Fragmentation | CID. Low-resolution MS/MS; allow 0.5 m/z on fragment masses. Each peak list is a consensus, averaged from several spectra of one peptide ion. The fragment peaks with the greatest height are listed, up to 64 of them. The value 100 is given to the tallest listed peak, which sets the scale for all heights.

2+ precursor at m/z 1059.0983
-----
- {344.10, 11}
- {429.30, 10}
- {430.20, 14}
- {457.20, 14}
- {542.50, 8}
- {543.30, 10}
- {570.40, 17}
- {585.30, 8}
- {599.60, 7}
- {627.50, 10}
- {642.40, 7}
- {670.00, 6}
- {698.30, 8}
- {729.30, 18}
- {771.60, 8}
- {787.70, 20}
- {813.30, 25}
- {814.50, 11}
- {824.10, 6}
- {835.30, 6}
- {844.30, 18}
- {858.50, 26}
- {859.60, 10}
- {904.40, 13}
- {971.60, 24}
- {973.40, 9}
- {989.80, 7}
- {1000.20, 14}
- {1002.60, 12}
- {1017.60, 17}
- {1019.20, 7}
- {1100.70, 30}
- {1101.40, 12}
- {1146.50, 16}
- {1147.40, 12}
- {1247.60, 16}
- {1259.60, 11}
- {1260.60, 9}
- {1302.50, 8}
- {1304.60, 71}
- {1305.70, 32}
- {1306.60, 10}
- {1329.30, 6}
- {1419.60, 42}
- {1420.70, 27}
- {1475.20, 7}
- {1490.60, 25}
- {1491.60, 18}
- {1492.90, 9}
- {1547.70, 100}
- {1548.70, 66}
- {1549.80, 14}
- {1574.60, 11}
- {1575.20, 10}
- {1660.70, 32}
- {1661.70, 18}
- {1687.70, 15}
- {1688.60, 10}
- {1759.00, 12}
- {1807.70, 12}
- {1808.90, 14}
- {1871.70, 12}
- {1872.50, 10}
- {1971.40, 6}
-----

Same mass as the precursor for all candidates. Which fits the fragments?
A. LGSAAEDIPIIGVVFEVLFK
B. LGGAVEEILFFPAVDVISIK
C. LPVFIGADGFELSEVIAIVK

C
Match counts for b and y ions: 3 for A, 3 for B and 29 for C.

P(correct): 0.99
Fragment assignments: a4 429.30 | y4 430.20 | b4 457.20 | y5 543.30 | b5 570.40 | b6 627.50 | y6 642.40 | b7 698.30 | y7 771.60 | b8 813.30 | y8 858.50 | y8 isotope 859.60 | y17 2+ 904.40 | y9 971.60 | y19 2+ 1002.60 | b10 1017.60 | y10 1100.70 | b11 1146.50 | b11 isotope 1147.40 | y11 1247.60 | b12 1259.60 | b12 isotope 1260.60 | y12 1304.60 | y12 isotope 1305.70 | y13 1419.60 | y13 isotope 1420.70 | y14 1490.60 | y14 isotope 1491.60 | y15 1547.70 | y15 isotope 1548.70 | b15 1574.60 | y16 1660.70 | y16 isotope 1661.70 | b16 1687.70 | b16 isotope 1688.60 | b17 1759.00 | y17 1807.70 | b18 1871.70 | b18 isotope 1872.50